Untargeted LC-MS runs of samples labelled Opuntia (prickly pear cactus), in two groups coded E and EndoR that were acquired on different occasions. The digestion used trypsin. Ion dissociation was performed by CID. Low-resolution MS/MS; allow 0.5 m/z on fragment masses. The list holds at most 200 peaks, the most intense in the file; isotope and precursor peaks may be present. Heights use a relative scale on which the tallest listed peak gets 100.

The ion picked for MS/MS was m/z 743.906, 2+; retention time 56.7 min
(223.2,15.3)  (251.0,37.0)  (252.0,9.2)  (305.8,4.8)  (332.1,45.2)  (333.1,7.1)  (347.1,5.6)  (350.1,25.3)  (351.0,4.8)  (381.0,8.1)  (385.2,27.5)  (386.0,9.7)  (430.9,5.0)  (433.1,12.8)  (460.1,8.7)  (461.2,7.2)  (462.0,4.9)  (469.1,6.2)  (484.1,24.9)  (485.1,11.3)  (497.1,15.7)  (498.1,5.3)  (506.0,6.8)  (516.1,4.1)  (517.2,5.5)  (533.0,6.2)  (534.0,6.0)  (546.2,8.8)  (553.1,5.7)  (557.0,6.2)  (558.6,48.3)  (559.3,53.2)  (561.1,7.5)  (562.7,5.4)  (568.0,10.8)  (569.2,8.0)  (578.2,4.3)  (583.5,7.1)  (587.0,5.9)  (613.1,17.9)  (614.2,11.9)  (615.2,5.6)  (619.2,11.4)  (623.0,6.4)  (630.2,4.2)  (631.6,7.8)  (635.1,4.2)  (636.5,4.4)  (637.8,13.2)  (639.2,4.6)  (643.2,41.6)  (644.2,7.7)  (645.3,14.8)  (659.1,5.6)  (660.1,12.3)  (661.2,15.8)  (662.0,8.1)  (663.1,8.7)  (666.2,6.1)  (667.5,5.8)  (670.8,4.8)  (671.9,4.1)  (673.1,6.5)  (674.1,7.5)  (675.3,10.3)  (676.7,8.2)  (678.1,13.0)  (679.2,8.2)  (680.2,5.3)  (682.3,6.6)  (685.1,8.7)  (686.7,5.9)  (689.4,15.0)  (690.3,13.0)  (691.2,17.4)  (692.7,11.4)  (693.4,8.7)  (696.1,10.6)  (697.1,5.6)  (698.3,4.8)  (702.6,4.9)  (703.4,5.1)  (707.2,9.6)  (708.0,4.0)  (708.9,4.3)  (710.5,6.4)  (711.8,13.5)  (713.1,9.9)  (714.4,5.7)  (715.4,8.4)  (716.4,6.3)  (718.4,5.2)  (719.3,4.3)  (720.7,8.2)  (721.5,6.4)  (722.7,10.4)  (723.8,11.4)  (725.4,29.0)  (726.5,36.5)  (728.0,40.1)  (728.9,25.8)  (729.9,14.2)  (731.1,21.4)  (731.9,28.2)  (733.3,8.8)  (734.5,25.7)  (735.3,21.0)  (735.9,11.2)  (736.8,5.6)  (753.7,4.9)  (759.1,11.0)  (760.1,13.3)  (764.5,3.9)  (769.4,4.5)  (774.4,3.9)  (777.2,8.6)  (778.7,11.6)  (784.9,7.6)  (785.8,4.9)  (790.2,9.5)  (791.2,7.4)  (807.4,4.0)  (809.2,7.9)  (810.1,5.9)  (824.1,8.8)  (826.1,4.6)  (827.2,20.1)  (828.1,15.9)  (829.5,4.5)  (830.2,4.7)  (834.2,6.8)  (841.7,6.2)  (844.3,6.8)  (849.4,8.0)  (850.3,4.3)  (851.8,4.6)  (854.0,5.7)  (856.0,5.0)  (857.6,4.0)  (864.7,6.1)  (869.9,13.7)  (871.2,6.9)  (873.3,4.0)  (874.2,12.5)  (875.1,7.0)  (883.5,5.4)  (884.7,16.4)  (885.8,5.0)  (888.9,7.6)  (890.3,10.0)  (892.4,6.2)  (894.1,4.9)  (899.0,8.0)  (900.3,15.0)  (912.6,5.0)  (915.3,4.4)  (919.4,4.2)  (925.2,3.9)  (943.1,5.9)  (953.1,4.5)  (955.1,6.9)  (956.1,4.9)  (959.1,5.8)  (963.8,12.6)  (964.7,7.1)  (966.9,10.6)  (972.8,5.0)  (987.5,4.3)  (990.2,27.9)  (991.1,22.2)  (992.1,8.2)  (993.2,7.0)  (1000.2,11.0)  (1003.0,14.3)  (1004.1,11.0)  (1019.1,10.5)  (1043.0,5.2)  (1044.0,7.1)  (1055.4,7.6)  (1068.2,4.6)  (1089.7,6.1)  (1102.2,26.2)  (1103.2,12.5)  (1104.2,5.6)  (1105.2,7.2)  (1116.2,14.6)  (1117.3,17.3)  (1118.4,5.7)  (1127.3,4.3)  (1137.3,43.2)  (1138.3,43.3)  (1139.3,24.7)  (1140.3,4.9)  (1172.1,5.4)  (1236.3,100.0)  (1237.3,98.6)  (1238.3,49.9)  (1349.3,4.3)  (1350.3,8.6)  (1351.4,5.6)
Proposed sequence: HIVFYVDEVPIR
Est. probability: 99%
Other contenders: n/a
Mods: none; Calculated mass: 1485.7980 Da; Explained intensity: 27%; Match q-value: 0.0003; Neutral mass: 1485.797 Da; Order not shown by the fragments: P10-R12
Assigned peaks:
251.0,b2
332.1,b3-H2O
350.1,b3
351.0,b3 isotope
385.2,y3
386.0,y3 isotope
469.1,a4
484.1,y4
497.1,b4
498.1,b4 isotope
613.1,y5
660.1,b5
675.3,y11++
728.0,y6
734.5,prec-H2O++
759.1,b6
809.2,y7-H2O
827.2,y7
874.2,b7
875.1,b7 isotope
990.2,y8
991.1,y8 isotope
1003.0,b8
1004.1,b8 isotope
1102.2,b9
1103.2,b9 isotope
1137.3,y9
1236.3,y10